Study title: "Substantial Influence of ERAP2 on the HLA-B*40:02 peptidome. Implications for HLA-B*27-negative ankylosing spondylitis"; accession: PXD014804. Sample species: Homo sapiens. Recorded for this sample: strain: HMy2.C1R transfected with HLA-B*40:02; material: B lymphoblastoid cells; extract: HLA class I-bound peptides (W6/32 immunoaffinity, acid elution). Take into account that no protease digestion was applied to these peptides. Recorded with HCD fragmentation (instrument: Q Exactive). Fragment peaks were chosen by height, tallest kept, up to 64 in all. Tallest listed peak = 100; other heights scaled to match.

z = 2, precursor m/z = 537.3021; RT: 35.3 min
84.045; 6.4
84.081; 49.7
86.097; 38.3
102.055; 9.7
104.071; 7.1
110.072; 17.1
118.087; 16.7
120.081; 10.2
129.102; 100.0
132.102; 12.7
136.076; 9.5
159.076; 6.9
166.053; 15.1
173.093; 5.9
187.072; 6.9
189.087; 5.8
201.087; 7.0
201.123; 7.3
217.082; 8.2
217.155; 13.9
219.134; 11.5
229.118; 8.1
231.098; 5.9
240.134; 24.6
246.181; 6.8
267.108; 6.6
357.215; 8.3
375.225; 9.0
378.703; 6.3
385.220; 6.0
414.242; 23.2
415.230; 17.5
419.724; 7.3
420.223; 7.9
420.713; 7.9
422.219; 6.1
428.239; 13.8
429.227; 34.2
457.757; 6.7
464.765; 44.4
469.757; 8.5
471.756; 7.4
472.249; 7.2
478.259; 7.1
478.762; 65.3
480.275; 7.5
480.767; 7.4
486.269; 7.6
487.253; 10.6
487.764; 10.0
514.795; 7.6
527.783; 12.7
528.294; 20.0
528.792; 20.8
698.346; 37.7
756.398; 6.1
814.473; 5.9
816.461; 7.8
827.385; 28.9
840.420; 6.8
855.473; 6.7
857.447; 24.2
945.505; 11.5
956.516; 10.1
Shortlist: {"KENRESLVV": "high"}
Chemical formula: C45H80N14O16
Error: +1.8 ppm
Share of listed intensity explained: 41%
Backbone bonds with an ion: 5 of 8
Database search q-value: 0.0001
Protein: DNA replication licensing factor MCM2 (MCM2, P49736)
Residues: 224-232
Observed mass: 1072.590 Da
Stretches of unproven order: N3-R4, E5-L7
Peak identities: y1 (118.09), y2 (217.16), y7 (816.46), y8 (945.51), b4 (528.29), b7 (857.45), b7^2 (429.23), b8 (956.52), b8^2 (478.76), b2-H2O (240.13), b7-NH3 (840.42), b7-H2O^2 (420.22), b7-NH3^2 (420.71), b8-H2O^2 (469.76), precursor-NH3^2 (528.79), internal RESL (486.27), immonium E-H2O (84.05), immonium K-NH3 (84.08), immonium L/I (86.10), immonium E (102.06)